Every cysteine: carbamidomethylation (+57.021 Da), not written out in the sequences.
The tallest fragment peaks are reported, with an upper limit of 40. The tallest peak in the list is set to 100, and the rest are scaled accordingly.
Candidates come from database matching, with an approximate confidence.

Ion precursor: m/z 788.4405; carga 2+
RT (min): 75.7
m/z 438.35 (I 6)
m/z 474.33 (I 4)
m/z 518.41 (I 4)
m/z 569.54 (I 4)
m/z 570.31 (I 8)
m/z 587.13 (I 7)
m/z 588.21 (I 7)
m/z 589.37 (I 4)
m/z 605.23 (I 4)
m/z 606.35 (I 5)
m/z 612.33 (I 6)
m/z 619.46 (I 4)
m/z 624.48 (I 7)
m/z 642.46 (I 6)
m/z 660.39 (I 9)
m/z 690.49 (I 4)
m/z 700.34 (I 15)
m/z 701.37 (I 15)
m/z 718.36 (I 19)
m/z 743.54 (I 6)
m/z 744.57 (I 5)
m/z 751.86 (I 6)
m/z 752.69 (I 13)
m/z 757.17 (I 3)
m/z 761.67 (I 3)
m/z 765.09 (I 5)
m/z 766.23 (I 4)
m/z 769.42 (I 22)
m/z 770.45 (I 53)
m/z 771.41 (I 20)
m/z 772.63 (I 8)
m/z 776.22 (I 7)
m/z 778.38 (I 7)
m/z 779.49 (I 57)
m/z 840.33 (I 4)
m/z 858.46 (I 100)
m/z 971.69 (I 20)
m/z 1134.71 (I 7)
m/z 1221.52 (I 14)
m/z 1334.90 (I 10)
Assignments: y5 (518.41) | b5 (605.23) | y6 (619.46) | b6-H2O (700.34) | b6 (718.36) | y8-H2O (743.54) | prec-H2O++ (779.49) | y9 (858.46) | y10 (971.69) | y11 (1134.71) | y12 (1221.52) | y13 (1334.90)
Sequence: QIISYLPAATATQAK
Conf.: almost certain
Elemental formula: C71H118N18O22
Theoretical neutral mass: 1574.8668 Da
Explained intensity: 51%
Bonds covered: 7 of 14
Source protein: Elongator complex protein 5 (IKI1, P38874)
Taxon: Saccharomyces cerevisiae
Precursor neutral mass: 1574.866 Da
Residues whose order the peaks leave open: Q1-I2, P7-A9, A11-K15

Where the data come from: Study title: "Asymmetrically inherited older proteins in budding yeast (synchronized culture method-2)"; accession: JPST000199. Organism(s): Saccharomyces cerevisiae. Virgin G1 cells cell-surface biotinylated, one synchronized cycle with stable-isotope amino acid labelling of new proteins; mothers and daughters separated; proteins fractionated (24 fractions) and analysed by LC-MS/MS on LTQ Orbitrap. Sample conditions: run type: fraction series; material: daughter cells; time: one synchronized cell cycle from virgin G1 cells; fraction: 22. Protease: trypsin. Data acquired on LTQ Orbitrap. MS2 resolution: low (0.5 m/z tolerance).